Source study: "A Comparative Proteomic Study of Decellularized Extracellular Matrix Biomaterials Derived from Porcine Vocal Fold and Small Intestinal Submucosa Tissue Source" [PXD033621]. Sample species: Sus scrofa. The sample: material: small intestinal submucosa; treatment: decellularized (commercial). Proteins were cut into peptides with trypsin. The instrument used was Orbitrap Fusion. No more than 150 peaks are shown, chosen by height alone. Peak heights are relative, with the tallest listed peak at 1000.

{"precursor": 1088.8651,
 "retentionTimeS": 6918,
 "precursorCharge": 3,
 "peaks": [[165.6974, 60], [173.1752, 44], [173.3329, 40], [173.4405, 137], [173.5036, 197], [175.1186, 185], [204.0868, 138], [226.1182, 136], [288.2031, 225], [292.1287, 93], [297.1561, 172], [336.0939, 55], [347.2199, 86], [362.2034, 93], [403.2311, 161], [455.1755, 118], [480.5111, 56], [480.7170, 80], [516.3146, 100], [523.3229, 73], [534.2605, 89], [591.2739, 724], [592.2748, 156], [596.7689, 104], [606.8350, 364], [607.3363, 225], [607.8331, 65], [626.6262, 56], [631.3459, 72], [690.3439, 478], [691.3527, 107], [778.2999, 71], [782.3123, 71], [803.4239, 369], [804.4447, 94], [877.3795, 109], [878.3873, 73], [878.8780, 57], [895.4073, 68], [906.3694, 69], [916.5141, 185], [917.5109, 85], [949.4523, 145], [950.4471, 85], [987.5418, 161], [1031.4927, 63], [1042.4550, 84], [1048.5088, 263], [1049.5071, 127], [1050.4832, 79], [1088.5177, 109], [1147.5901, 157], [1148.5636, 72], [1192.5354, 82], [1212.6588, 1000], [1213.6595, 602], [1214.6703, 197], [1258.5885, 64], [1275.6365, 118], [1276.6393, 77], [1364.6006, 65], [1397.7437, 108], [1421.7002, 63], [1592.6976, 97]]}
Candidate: VAQGPFDSFVVQYQDADGQPQALLVGGDQSK
Match probability: 0.90
Other possibilities: none
Modified residues: none
Formula: C144H218N38O49
Monoisotopic mass: 3263.5735 Da
Share of listed intensity explained: 67%
Measured neutral mass: 3263.573 Da
Order not shown by the fragments: V1-F9, Y13-D17, G18-Q19, P20-Q21, G27-D28, Q29-K31
Annotated peaks:
- y12, 1212.6588
- y6, 591.2739
- y12 isotope, 1213.6595
- y7, 690.3439
- y8, 803.4239
- y12++, 606.8350
- b10, 1048.5088
- y12++ isotope, 607.3363
- y12 2nd isotope, 1214.6703
- y9, 916.5141
- internal PQA, 297.1561
- y10, 987.5418
- b11, 1147.5901
- y6 isotope, 592.2748
- b9, 949.4523
- internal QP, 226.1182
- b10 isotope, 1049.5071
- b12, 1275.6365
- y14, 1397.7437
- y7 isotope, 691.3527
- y3, 362.2034
- internal QY, 292.1287
- y5, 534.2605
- y9 isotope, 917.5109
- b9 isotope, 950.4471
- b12 isotope, 1276.6393
- internal PQALL, 523.3229
- y12++ 2nd isotope, 607.8331
- b10-NH3, 1031.4927